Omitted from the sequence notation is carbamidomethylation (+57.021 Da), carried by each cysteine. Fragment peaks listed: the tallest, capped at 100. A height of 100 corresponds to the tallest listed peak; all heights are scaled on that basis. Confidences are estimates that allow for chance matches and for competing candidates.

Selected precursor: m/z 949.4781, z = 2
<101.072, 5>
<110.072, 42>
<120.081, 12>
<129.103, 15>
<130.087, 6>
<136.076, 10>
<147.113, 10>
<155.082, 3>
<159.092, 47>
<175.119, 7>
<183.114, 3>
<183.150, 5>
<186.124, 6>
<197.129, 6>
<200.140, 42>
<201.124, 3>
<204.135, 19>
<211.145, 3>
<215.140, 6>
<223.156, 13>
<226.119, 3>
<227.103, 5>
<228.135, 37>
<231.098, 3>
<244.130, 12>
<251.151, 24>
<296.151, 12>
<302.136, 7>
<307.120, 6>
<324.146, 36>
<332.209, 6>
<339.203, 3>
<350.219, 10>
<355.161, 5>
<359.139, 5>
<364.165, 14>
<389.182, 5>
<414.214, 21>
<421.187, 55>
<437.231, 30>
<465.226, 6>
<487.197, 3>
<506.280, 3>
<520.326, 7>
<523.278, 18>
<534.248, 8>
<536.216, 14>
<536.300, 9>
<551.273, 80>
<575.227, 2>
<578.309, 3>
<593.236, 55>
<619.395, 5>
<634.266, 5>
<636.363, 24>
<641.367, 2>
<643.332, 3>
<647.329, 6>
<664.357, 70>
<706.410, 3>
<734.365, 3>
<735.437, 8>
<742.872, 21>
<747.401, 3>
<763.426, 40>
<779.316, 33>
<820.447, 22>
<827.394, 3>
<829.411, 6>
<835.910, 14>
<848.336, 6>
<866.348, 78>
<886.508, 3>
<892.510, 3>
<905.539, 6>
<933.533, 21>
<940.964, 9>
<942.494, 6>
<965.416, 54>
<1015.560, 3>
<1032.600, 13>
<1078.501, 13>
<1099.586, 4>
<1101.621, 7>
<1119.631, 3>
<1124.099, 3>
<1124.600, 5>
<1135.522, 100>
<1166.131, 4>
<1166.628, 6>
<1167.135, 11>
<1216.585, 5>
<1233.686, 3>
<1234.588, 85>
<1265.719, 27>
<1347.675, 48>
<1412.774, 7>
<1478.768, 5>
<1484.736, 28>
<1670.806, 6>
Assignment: NIWHLVGIVSWGDGCGK
Confidence: confident, 99%
Formula: C86H128N24O23S | Monoisotopic mass: 1896.9305 Da | Precursor mass error: +5.9 ppm | Bonds covered: 15 of 16 | Protein match: Transmembrane protease serine 11B (TMPRSS11B, Q86T26) | Protein positions: 377-393 | Residues the ladder does not order: N1-I2
Peak annotations: immonium H = 110.072, y1-H2O = 129.103, y1-NH3 = 130.087, y1 = 147.113, immonium W = 159.092, y2-H2O = 186.124, a2 = 200.140, y2 = 204.135, internal-HL-CO = 223.156, b2 = 228.135, internal-HL = 251.151, internal-WH-CO = 296.151, internal-WH = 324.146, internal-HLV = 350.219, internal-WGD = 359.139, y3 = 364.165, b3 = 414.214, y4 = 421.187, internal-IWH = 437.231, a4 = 523.278, b4-NH3 = 534.248, y5 = 536.216, internal-WHLV = 536.300, b4 = 551.273, y6-H2O = 575.227, y6 = 593.236, a5 = 636.363, b5-NH3 = 647.329, b5 = 664.357, y14-NH3++ = 734.365, a6 = 735.437, y14++ = 742.872, b6 = 763.426, y7 = 779.316, b7 = 820.447, y15-NH3++ = 827.394, y15++ = 835.910, y8-H2O = 848.336, y8 = 866.348, a8 = 905.539, b8 = 933.533, precursor-NH3++ = 940.964, y9 = 965.416, b9 = 1032.600, y10 = 1078.501, b10-H2O = 1101.621, b10 = 1119.631, y11 = 1135.522, y12-H2O = 1216.585, y12 = 1234.588, y13 = 1347.675, y14 = 1484.736, y15 = 1670.806

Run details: Sample organism: Homo sapiens. Experimental condition: material: stimulated saliva; extract: LysC and trypsin digest; method: nano-LC C18 reversed phase, Q Exactive HF, top12 DDA HCD. Proteins were proteolysed with trypsin. Fragmentation type: HCD.